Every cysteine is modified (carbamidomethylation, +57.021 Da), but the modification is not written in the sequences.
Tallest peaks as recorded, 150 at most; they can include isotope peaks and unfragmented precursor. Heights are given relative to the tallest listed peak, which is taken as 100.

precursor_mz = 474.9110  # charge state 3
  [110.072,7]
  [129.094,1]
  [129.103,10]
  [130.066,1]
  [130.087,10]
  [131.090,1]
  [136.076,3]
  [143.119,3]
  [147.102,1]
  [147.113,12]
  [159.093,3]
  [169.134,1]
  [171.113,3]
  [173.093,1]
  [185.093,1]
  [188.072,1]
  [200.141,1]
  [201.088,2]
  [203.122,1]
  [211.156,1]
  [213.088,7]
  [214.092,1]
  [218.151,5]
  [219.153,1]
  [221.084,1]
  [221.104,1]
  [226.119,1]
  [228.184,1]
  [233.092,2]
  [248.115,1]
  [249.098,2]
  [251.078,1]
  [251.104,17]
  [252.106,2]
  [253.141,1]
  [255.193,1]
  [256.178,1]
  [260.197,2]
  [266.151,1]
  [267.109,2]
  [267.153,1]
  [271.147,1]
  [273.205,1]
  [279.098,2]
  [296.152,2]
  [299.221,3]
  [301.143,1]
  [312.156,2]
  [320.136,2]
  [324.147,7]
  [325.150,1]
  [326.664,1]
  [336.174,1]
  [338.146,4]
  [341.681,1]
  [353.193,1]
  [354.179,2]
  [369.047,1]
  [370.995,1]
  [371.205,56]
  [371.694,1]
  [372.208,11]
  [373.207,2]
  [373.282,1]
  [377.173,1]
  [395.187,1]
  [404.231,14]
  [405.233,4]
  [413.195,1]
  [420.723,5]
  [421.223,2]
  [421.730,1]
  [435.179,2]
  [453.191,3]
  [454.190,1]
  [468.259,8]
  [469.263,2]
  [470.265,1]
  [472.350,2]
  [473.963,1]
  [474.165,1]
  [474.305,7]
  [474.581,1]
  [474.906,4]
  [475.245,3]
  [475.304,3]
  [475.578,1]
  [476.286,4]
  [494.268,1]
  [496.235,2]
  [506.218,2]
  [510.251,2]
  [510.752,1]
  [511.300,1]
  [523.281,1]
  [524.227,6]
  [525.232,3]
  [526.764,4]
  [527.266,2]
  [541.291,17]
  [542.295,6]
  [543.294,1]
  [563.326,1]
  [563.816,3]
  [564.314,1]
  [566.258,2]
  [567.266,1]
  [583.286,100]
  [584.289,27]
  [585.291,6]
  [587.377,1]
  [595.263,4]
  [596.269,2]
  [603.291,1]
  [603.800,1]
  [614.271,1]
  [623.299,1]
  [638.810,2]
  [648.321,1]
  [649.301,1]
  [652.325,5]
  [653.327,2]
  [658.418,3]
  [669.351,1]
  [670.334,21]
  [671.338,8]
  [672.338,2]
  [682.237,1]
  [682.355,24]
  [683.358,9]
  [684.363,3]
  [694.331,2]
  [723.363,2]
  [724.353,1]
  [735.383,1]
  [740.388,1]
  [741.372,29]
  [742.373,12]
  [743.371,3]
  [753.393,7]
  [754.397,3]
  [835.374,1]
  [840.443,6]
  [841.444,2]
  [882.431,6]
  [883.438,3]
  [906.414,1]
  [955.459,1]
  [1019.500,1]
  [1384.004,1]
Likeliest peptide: RVDPDVAQ[+0.9840]HWAK - confident, 99%
PTMs: deamidation on Q8 | Molecular formula: C63H95N19O19 | Calculated monoisotopic mass: 1421.7052 Da | Protein's organism: Homo sapiens | Residues whose order the peaks leave open: R1-V2
Identified fragments: 110.072 immonium H, 129.103 y1-H2O, 130.087 y1-NH3, 131.090 y1-NH3 isotope, 143.119 internal-VA-CO, 147.113 y1, 159.093 immonium W, 171.113 internal-VA, 173.093 internal-AQ[+0.9840]-CO, 185.093 internal-DP-CO, 200.141 y2-H2O, 201.088 internal-AQ[+0.9840], 213.088 internal-DP, 214.092 internal-DP isotope, 218.151 y2, 219.153 y2 isotope, 226.119 b4-NH3 2+, 228.184 a2, 256.178 b2, 267.109 internal-Q[+0.9840]H, 271.147 y4 2+, 296.152 internal-HW-CO, 312.156 internal-VDP, 324.147 internal-HW, 325.150 internal-HW isotope, 338.146 internal-AQ[+0.9840]H, 341.681 b6 2+, 353.193 b3-H2O, 354.179 b3-NH3, 371.205 b3, 372.208 b3 isotope, 395.187 internal-HWA, 404.231 y3, 405.233 y3 isotope, 420.723 y7 2+, 421.223 y7 2+ isotope, 453.191 internal-Q[+0.9840]HW, 454.190 internal-Q[+0.9840]HW isotope, 468.259 b4, 469.263 b4 isotope, 470.265 b4 2nd isotope, 510.251 b9 2+, 510.752 b9 2+ isotope, 523.281 y4-H2O, 524.227 internal-AQ[+0.9840]HW, 525.232 internal-AQ[+0.9840]HW isotope, 526.764 y9 2+, 527.266 y9 2+ isotope, 541.291 y4, 542.295 y4 isotope, 543.294 y4 2nd isotope, 566.258 b5-NH3, 567.266 b5-NH3 isotope, 583.286 b5, 584.289 b5 isotope, 585.291 b5 2nd isotope, 603.291 b10 2+, 638.810 b11 2+, 649.301 internal-PDVAQ[+0.9840]H, 670.334 y5, 671.338 y5 isotope, 672.338 y5 2nd isotope, 682.355 b6, 683.358 b6 isotope, 684.363 b6 2nd isotope, 735.383 b7-H2O, 741.372 y6, 742.373 y6 isotope, 743.371 y6 2nd isotope, 753.393 b7, 754.397 b7 isotope, 840.443 y7, 841.444 y7 isotope, 882.431 b8, 883.438 b8 isotope, 955.459 y8, 1019.500 b9

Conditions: In terms of species, the sample is from Homo sapiens. Proteins were subjected to digestion with trypsin. Which fragmentation method? HCD.